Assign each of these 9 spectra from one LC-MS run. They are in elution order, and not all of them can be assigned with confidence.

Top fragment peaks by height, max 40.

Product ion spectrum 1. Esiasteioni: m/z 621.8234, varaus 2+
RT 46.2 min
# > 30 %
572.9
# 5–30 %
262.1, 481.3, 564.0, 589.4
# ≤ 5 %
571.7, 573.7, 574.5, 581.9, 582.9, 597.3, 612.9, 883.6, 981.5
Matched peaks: 262.1 -> y2 +SR, 981.5 -> b6, 481.3 -> b2-H2O, 883.6 -> b6-H3PO4, 572.9 -> prec-H3PO4^2+, 612.9 -> prec-H2O^2+
Peptide: (tmt)-RISS(ph)LDSR (prob. 30%); (tmt)-RIS(ph)SLDSR (prob. 30%)
The peaks do not settle the modification site.

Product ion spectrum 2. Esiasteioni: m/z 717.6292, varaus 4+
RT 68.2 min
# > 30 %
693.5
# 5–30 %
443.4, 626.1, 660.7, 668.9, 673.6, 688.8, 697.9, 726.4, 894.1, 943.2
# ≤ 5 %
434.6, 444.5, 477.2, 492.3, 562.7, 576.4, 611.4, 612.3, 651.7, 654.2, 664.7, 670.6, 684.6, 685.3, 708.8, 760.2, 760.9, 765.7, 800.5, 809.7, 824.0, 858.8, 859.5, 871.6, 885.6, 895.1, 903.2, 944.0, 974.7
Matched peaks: 477.2 -> y2 +TK(tmt), 726.4 -> y9^2+, 943.2 -> y13^2+, 576.4 -> b7^2+, 626.1 -> b8^2+ +V, 894.1 -> y13-H3PO4^2+, 443.4 -> b5-H3PO4^2+, 660.7 -> b9-H3PO4^2+, 708.8 -> b10-H3PO4^2+, 693.5 -> prec-H3PO4^4+
Peptide: (tmt)-AGTK(tmt)S(ph)PAVS(ph)PSK(tmt)TSEDTK(tmt) (prob. 45%); (tmt)-AGTK(tmt)S(ph)PAVSPSK(tmt)TS(ph)EDTK(tmt) (prob. 15%); (tmt)-AGTK(tmt)S(ph)PAVSPSK(tmt)T(ph)SEDTK(tmt) (prob. 5%); (tmt)-AGTK(tmt)S(ph)PAVSPS(ph)K(tmt)TSEDTK(tmt) (prob. 5%)
The peaks do not settle the modification site.

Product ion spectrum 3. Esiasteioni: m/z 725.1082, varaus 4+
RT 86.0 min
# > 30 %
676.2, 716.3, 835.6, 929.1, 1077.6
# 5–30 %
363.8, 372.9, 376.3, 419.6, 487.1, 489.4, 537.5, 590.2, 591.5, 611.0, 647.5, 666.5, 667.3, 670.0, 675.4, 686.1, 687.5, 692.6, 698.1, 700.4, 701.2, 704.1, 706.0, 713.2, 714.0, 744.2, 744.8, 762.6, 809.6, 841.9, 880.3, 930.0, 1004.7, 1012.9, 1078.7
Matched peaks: 376.3 -> y1 +K(tmt), 489.4 -> y2 +L, 647.5 -> y4 +GT, 372.9 -> y5^2+ +P, 762.6 -> y13^2+, 809.6 -> b13^2+, 929.1 -> b16^2+ +PAA, 1012.9 -> b18^2+ +PA, 1077.6 -> b19^2+ +E, 880.3 -> b16-H3PO4^2+
Peptide: (tmt)-TGS(ph)QEGTSMEGSRPAAPAEPGTLK(tmt) (prob. 25%); (tmt)-TGSQEGTS(ph)MEGSRPAAPAEPGTLK(tmt) (prob. 25%); (tmt)-TGSQEGT(ph)SMEGSRPAAPAEPGTLK(tmt) (prob. 15%); (tmt)-T(ph)GSQEGTSMEGSRPAAPAEPGTLK(tmt) (prob. 15%)
The peaks do not settle the modification site.

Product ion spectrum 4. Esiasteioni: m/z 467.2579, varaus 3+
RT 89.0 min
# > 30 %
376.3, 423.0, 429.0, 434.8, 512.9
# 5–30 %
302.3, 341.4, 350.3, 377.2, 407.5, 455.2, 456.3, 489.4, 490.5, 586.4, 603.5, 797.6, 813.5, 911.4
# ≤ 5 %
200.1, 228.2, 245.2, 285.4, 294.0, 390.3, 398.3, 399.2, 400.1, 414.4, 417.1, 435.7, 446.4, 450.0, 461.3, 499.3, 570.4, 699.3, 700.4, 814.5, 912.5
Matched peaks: 376.3 -> y1 +K(tmt), 489.4 -> y2 +L, 245.2 -> y2^2+, 603.5 -> y3 +N, 302.3 -> y3^2+, 911.4 -> b6, 512.9 -> b7^2+ +L, 586.4 -> y3-NH3, 570.4 -> b4-H3PO4, 699.3 -> b5-H3PO4, 350.3 -> b5-H3PO4^2+, 813.5 -> b6-H3PO4, 407.5 -> b6-H3PO4^2+, 434.8 -> prec-H3PO4^3+, 461.3 -> prec-H2O^3+, 377.2 -> y1 isotope, 490.5 -> y2 isotope, 700.4 -> b5-H3PO4 isotope, 814.5 -> b6-H3PO4 isotope, 912.5 -> b6 isotope
Peptide: (tmt)-IGS(ph)TENLK(tmt) (prob. 90%); (tmt)-IGST(ph)ENLK(tmt) (prob. 10%)
The peaks do not settle the modification site.

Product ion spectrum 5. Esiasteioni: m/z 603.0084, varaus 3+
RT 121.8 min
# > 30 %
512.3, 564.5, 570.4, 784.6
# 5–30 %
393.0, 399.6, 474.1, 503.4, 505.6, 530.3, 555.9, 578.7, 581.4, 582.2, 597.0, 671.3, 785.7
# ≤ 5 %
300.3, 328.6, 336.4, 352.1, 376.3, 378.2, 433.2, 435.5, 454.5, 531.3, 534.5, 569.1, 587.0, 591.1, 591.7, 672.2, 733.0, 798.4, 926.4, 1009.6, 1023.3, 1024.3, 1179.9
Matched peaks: 376.3 -> y1 +K(tmt), 433.2 -> y2 +G, 530.3 -> y3 +P, 798.4 -> y5 +TS(ph), 399.6 -> y5^2+, 435.5 -> y6^2+ +A, 926.4 -> y7 +G, 1023.3 -> y8 +P, 671.3 -> b4, 784.6 -> b5 +I, 1009.6 -> b8 +PGA, 505.6 -> b8^2+, 555.9 -> b9^2+ +T, 300.3 -> y4-H3PO4^2+, 503.4 -> y8-H2O^2+, 512.3 -> y8^2+ or y3-H2O, 570.4 -> prec-H3PO4^3+, 597.0 -> prec-H2O^3+, 531.3 -> y3 isotope, 785.7 -> b5 isotope, 1024.3 -> y8 isotope
Peptide: (tmt)-VITQIPGATS(ph)PGK(tmt) (prob. 98%)

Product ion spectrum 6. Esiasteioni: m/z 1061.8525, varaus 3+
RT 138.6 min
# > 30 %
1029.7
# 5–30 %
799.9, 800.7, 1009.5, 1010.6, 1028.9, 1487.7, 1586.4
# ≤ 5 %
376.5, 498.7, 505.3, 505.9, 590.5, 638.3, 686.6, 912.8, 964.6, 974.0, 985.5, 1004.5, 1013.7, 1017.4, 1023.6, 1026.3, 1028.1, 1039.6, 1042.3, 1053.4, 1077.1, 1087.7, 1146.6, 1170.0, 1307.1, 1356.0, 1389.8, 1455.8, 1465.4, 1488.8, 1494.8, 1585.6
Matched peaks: 1009.5 -> y7, 505.3 -> y7^2+, 1146.6 -> y8 +H, 638.3 -> y9^2+ +E, 799.9 -> y12^2+ +PIL, 1585.6 -> b11, 1487.7 -> b11-H3PO4, 1087.7 -> b17-H3PO4^2+, 1356.0 -> b22-H3PO4^2+, 1488.8 -> b11-H3PO4 isotope
Peptide: (tmt)-T(ph)EEVEVESEEDPILEHPPENPVK(tmt) (prob. 50%); (tmt)-TEEVEVES(ph)EEDPILEHPPENPVK(tmt) (prob. 40%)
The peaks do not settle the modification site.

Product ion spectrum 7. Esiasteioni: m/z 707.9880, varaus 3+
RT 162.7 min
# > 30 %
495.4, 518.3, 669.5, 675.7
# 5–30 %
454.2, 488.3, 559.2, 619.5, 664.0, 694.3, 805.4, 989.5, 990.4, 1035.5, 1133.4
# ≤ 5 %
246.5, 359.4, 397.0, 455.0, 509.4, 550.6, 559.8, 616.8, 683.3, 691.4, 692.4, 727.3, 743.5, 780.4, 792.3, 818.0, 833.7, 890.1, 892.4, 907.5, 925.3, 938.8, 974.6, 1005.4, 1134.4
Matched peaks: 359.4 -> y3 +LAR, 488.3 -> y4 +E, 619.5 -> y5 +M, 805.4 -> y6 +W, 892.4 -> y7 +S, 989.5 -> y8 +P, 495.4 -> y8^2+, 559.2 -> y9^2+ +Q, 616.8 -> y10^2+ +D, 1005.4 -> b7, 1133.4 -> b8 +Q, 818.0 -> b12^2+, 938.8 -> b14^2+ +EL, 974.6 -> b15^2+ +A, 691.4 -> b5-H3PO4, 792.3 -> b6-H3PO4, 907.5 -> b7-H3PO4, 1035.5 -> b8-H3PO4, 518.3 -> b8-H3PO4^2+, 675.7 -> prec-H3PO4^3+, 692.4 -> b5-H3PO4 isotope, 990.4 -> y8 isotope, 1134.4 -> b8 isotope
Peptide: (tmt)-ASYAS(ph)TDQPSWMELAR (prob. 45%); (tmt)-AS(ph)YASTDQPSWMELAR (prob. 35%); (tmt)-ASYAST(ph)DQPSWMELAR (prob. 15%)
The peaks do not settle the modification site.

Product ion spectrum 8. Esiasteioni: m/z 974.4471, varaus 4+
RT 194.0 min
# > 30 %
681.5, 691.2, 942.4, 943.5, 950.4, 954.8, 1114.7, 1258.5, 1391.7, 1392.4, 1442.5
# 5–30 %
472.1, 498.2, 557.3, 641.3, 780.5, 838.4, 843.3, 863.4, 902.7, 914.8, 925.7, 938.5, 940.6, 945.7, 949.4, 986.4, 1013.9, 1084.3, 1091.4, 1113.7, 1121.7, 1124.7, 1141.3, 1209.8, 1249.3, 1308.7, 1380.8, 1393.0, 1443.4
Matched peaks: 942.4 -> y8, 472.1 -> y8^2+, 1124.7 -> y19^2+, 1209.8 -> y21^2+ +AV, 1391.7 -> y25^2+, 1442.5 -> y26^2+ +T, 681.5 -> b5, 780.5 -> b6 +V, 1113.7 -> b9 +TMT, 1380.8 -> b12 +PAV, 691.2 -> b12^2+, 914.8 -> b17-H3PO4^2+, 954.8 -> b17-H2O^2+, 950.4 -> prec-H3PO4^4+
Peptide: (tmt)-GPSPLVTMTPAVPAVT(ph)PVDEESS(ph)DGEPDQEAVQR (prob. 45%); (tmt)-GPSPLVTMTPAVPAVT(ph)PVDEES(ph)SDGEPDQEAVQR (prob. 35%); (tmt)-GPSPLVTMTPAVPAVTPVDEES(ph)S(ph)DGEPDQEAVQR (prob. 10%)
The peaks do not settle the modification site.

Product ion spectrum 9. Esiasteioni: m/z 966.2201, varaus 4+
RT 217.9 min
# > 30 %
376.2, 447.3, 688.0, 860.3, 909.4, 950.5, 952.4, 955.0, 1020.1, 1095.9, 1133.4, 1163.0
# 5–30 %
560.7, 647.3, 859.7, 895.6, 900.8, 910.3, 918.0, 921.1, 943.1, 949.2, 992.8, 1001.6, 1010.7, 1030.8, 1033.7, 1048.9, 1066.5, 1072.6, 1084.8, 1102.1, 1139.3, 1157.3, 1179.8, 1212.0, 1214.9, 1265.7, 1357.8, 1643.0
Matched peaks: 376.2 -> y1 +K(tmt), 447.3 -> y2 +A, 647.3 -> y4 +SL, 1033.7 -> y8, 1072.6 -> y19^2+, 859.7 -> b13^2+, 909.4 -> b14^2+ +V, 1010.7 -> b16^2+ +DS, 1179.8 -> b19^2+ +PQL, 1214.9 -> b20^2+ +A, 1265.7 -> b21^2+ +T, 1357.8 -> b23^2+ +LA, 688.0 -> b11-H3PO4^2+, 918.0 -> b15-H3PO4^2+, 1001.6 -> b16-H2O^2+, 1643.0 -> y30-H3PO4^2+ or b29-H2O^2+
Peptide: (tmt)-HLSNVSS(ph)TGS(ph)IDMVDSPQLATLADEVSASLAK(tmt) (prob. 15%); (tmt)-HLSNVS(ph)STGS(ph)IDMVDSPQLATLADEVSASLAK(tmt) (prob. 15%); (tmt)-HLSNVS(ph)S(ph)TGSIDMVDSPQLATLADEVSASLAK(tmt) (prob. 10%); (tmt)-HLS(ph)NVSSTGS(ph)IDMVDSPQLATLADEVSASLAK(tmt) (prob. 10%)
The peaks do not settle the modification site.

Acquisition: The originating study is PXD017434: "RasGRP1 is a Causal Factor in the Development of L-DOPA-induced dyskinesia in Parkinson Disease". The material is from Mus musculus. The sample: material: striatum; treatment: L-DOPA; extract: phosphopeptide enrichment (Fe-NTA). Digestion: trypsin. Spectra were acquired by CID fragmentation; the instrument was Orbitrap Fusion. Fragment m/z values are accurate only to about 0.5.